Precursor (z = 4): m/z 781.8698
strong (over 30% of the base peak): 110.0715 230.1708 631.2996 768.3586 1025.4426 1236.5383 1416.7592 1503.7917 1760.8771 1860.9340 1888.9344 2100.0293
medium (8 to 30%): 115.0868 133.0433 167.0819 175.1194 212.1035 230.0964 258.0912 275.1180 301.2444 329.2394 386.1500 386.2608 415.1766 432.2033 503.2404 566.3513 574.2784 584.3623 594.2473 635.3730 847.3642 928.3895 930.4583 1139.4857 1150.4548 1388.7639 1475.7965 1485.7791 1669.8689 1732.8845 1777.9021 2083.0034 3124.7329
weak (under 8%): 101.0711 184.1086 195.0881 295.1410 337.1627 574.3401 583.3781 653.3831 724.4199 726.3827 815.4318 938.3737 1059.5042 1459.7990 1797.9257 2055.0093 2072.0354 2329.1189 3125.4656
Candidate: [+229.1629]-VGPTC[+57.0215]ADEK[+229.1629]SPC[+57.0215]QPNPC[+57.0215]HGAAPC[+57.0215]R 0.99
Mods: a TMT 6/10/11-plex tag on the N-terminus, carbamidomethylation on C5, a TMT 6/10/11-plex tag on K9, carbamidomethylation on C12, carbamidomethylation on C17 and carbamidomethylation on C23; Molecular formula: C122[13C]8H208N38[15N]2O41S4; Intensity explained: 88%; Bond coverage: 19 of 23; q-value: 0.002; Protein's organism: Homo sapiens; Measured neutral mass: 3123.450 Da; Residues the ladder does not order: P3-T4, C5-A6, P11-C12, P22-C23
Matched peaks: 175.1194: y1, 432.2033: y3, 503.2404: y4, 574.2784: y5, 631.2996: y6, 768.3586: y7, 928.3895: y8, 1025.4426: y9, 1139.4857: y10, 1236.5383: y11, 329.2394: b1, 386.2608: b2, 584.3623: b4, 815.4318: b6, 930.4583: b7, 1059.5042: b8, 1416.7592: b9, 1503.7917: b10, 1760.8771: b12, 1888.9344: b13, 2100.0293: b15, 415.1766: y3-NH3, 566.3513: b4-H2O, 726.3827: b5-H2O, 1485.7791: b10-H2O, 2083.0034: b15-NH3, 301.2444: a1, 1388.7639: a9, 1475.7965: a10, 1732.8845: a12, 1860.9340: a13, 2072.0354: a15, 184.1086: int PN-CO, 195.0881: int HG, 212.1035: int PN, 230.0964: int PC[+57.0215]-CO, 258.0912: int PC[+57.0215], 337.1627: int HGAA, 386.1500: int PC[+57.0215]Q, 574.3401: int EK[+229.1629]S, 594.2473: int PC[+57.0215]HGAA, 101.0711: Imm-Q, 110.0715: Imm-H, 133.0433: Imm-C(cam), 230.1708: tag ion

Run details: Organism of origin: Homo sapiens. The sample was digested using trypsin. The data come from Q Exactive HF-X. The peak lists were processed by MaxQuant, which moves fragments of known charge to their 1+ m/z.